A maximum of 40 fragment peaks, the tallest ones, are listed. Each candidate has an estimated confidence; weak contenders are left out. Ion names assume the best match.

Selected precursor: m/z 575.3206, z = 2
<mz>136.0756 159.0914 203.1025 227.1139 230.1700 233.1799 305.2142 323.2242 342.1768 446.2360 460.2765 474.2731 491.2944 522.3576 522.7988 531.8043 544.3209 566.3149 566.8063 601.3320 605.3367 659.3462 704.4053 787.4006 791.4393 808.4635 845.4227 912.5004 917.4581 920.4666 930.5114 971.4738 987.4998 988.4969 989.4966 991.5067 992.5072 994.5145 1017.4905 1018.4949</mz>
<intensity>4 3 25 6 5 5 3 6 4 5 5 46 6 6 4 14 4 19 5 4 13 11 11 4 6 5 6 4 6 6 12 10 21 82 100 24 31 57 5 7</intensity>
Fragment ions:
203.1025: y2 +PS
446.2360: y4 +SR
659.3462: y6 +NV
491.2944: b1 +[+304.2071]-W
605.3367: b2 +N
704.4053: b3 +V
791.4393: b4 +S
474.2731: b5++ +R
522.7988: b6++ +P
342.1768: y3-NH3
930.5114: b5-NH3
566.3149: prec-H2O++
566.8063: prec-NH3++
159.0914: Imm-W
305.2142: cleaved tag
Peptide: [+304.2071]-WNVSRPS
Certainty: 0.99
Could also be: n/a
Modifications: a TMTpro tag on the N-terminus
Monoisotopic mass: 1148.6263 Da
Mass error: +0.3 ppm
Bond coverage: 6 of 6
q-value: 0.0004
Source protein: Pre-mRNA-processing-splicing factor 8 (Prpf8, Q99PV0)
Position in protein: 1637-1643

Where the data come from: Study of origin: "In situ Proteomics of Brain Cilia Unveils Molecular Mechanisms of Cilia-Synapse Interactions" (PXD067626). Taxon: Mus musculus. Recorded for this sample: extract: streptavidin-enriched biotinylated proteins; fraction: fraction 11. The digest was prepared with trypsin. How were the ions fragmented? By HCD.